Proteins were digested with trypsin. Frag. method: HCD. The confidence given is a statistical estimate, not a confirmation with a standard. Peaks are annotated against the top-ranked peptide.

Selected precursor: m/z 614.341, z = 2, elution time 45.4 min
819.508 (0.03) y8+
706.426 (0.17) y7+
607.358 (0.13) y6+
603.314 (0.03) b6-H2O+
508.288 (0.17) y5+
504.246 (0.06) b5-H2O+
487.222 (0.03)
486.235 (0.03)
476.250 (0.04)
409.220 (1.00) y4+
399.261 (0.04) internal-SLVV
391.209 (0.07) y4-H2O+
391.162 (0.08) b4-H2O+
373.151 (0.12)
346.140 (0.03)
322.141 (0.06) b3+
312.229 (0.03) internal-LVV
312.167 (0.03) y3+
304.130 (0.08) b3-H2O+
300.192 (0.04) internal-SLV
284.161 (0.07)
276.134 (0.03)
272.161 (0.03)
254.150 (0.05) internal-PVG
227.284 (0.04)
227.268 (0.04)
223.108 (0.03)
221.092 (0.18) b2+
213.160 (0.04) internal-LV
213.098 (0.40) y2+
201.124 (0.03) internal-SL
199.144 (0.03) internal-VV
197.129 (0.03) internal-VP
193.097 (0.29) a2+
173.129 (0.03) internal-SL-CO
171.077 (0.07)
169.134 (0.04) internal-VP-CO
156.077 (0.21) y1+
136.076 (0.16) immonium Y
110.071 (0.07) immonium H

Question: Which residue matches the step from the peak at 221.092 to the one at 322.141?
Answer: Spacing 101.049 -> threonine (T), residue mass 101.048.

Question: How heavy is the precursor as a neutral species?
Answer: 1226.667 Da, where the mass equals 2 times (m/z − 1.00728).

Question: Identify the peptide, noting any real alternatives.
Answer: GYTSLVVVPVGH (99%)

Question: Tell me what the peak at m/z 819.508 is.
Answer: The peak at m/z 819.508 comes from y8+, that is, the last 8 residues (LVVVPVGH), charge 1+.

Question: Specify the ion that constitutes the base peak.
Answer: The peak at m/z 409.220 is assigned to y4+, which represents the last 4 residues (PVGH), charge 1+.